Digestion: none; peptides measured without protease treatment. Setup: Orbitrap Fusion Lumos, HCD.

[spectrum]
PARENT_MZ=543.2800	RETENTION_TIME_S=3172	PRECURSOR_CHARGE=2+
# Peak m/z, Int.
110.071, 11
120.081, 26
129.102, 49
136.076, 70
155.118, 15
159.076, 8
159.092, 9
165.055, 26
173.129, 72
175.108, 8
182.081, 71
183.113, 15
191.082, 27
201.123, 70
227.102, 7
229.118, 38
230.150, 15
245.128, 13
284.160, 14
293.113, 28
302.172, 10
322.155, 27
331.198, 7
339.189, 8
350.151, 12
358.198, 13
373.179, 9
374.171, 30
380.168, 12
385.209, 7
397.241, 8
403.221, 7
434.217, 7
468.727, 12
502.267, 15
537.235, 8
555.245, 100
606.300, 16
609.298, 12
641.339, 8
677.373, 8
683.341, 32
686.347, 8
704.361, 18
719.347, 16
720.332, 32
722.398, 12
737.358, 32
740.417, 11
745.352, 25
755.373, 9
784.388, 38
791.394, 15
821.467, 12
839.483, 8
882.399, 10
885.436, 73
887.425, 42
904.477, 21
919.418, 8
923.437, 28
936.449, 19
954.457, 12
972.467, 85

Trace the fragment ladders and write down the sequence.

The neutral mass of the precursor (m/z 543.2800, 2+) is 1084.545 Da.

With water plus a proton (19.018) as the starting point, the y ladder from the C-terminus reads:
y1 182.081: +163.063 = Y
y ion 555.245: +373.164 = an unassigned stretch
y ion 683.341: +128.096 = K
y ion 784.388: +101.047 = T
y ion 885.436: +101.048 = T
y ion 972.467: +87.031 = S
Difference between MH+ and the last y ion: 113.09 = L/I

In the b series, reading runs from the N-terminus and begins at a proton (1.007):
b2 201.123: +200.116 = a gap, perhaps L/I + S, or T + V
b3 302.172: +101.049 = T
b4 403.221: +101.049 = T
b ion 904.477: +501.256 = an unassigned stretch
What remains between the final b ion and the whole peptide (MH+, less water)? 163.07 = Y

Result: LSTTK{373.164}Y, incomplete where a mass is shown. Read L as L or I.

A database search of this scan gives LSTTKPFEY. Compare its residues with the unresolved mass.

373.164 Da is PFE, whose residues add up to 373.164.
Total: 1084.544 Da calculated, 1084.545 Da from the precursor.

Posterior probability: 99%
Peaks accounted for: 120.081 F immonium; 136.076 Y immonium; 173.129 a2; 182.081 y1; 183.113 b2-H2O; 201.123 b2; 230.150 internal-TK; 245.128 internal-PF; 284.160 b3-H2O; 293.113 y2-H2O; 302.172 b3; 331.198 internal-TTK; 374.171 internal-PFE; 385.209 b4-H2O; 403.221 b4; 434.217 y7-H2O^2+; 502.267 internal-KPFE; 537.235 y4-H2O; 555.245 y4; 683.341 y5; 784.388 y6; 885.436 y7; 904.477 b8; 954.457 y8-H2O; 972.467 y8
Likely co-fragmented peptide: YWQNHPEL (2+), giving 350.151 b2; 358.198 y3; 609.298 y5; 737.358 y6; 923.437 y7